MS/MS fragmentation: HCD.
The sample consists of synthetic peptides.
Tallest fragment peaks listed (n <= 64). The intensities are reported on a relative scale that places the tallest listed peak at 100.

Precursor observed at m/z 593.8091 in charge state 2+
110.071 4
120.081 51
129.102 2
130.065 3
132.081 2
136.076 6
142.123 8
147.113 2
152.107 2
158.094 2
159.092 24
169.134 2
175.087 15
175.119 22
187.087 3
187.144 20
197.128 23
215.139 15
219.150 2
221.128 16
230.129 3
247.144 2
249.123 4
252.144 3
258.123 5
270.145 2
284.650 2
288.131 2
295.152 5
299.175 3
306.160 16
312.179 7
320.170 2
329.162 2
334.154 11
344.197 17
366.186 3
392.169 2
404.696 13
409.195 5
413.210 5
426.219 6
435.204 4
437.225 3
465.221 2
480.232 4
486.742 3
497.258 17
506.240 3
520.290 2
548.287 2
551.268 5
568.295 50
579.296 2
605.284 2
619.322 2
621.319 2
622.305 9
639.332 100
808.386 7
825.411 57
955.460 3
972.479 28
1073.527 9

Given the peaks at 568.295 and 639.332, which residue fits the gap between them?
The spacing of 71.037 matches alanine (A), whose residue mass is 71.037.

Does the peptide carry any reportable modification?
No modification to report.

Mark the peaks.
639.332 y6 | 825.411 y7 | 120.081 immonium F | 568.295 y5 | 972.479 y8 | 159.092 immonium W | 197.128 b2-H2O | 175.119 y1 | 187.144 a2 | 344.197 b3-H2O | 497.258 y4 | 306.160 internal FW-CO | 221.128 internal TF-CO | 215.139 b2 | 404.696 y7-NH3 2+ | 334.154 internal FW | 1073.527 y9 | 622.305 y6-NH3 | 312.179 y2 | 808.386 y7-NH3 | 426.219 y3 | 413.210 y7 2+ | 551.268 y5-NH3 | 258.123 internal WA | 295.152 y2-NH3 | 409.195 y3-NH3 | 110.071 immonium H | 249.123 internal TF | 480.232 y4-NH3 | 435.204 internal TFW | 486.742 y8 2+ | 506.240 internal TFWA | 955.460 y8-NH3 | 230.129 internal WA-CO | 320.170 y6 2+ | 548.287 b4 | 158.094 y1-NH3 | 329.162 internal WAA | 520.290 a4 | 284.650 y5 2+ | 619.322 b5

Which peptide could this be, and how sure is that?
{"ITFWAAANHR": "99%"}

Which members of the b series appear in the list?
b2, b4 and b5.

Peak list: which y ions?
y1, y2, y3, y4, y5, y6, y7, y8 and y9.